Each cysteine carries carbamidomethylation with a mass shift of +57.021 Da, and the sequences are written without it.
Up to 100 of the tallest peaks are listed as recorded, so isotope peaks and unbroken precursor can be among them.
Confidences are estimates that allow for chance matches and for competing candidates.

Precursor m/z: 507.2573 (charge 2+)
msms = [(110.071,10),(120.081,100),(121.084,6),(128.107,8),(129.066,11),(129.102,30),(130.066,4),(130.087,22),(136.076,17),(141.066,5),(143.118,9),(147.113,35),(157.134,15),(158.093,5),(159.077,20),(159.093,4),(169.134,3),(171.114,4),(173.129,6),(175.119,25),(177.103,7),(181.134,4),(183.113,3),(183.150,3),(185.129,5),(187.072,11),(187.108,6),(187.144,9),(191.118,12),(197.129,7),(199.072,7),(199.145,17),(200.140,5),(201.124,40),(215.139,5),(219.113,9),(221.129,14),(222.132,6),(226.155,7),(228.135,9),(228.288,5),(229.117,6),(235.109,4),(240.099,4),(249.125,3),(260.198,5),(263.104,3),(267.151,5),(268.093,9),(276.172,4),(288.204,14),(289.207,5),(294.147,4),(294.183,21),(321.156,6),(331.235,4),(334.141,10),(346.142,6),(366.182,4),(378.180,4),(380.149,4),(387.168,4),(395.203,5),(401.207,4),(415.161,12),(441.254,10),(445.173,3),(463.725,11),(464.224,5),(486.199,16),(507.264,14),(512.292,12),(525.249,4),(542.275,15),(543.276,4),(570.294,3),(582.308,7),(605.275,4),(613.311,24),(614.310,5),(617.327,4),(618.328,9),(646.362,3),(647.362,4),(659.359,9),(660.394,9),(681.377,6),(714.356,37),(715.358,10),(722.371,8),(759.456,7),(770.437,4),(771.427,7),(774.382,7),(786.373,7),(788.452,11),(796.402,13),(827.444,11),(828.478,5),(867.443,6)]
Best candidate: N(+0.98)ALTAFGYR (0.98)
Elemental formula: C46H68N12O14
Theoretical neutral mass: 1012.4978 Da
Explained intensity: 31%
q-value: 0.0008
Observed mass: 1012.500 Da
Stretches of unproven order: N1-A2, G7-Y8
Labelled peaks:
120.081,imm F
121.084,imm F 13C
136.076,imm Y
158.093,y1-NH3
159.077,a2
175.119,y1
187.072,b2
321.156,y2-NH3
378.180,y3-NH3
395.203,y3
401.207,b4
525.249,y4-NH3
542.275,y4
543.276,y4 13C
613.311,y5
614.310,y5 13C
714.356,y6
715.358,y6 13C
827.444,y7

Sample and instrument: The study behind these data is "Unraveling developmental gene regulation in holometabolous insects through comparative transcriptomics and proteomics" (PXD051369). In terms of species, the sample is from Bombyx mori. Conditions of this sample: material: whole animal; time: pupa, day 3 post-pupation; stage: pupa. The protein sample was treated with trypsin for digestion. The fragmentation method was HCD, and the measurements were made on Orbitrap Exploris 480.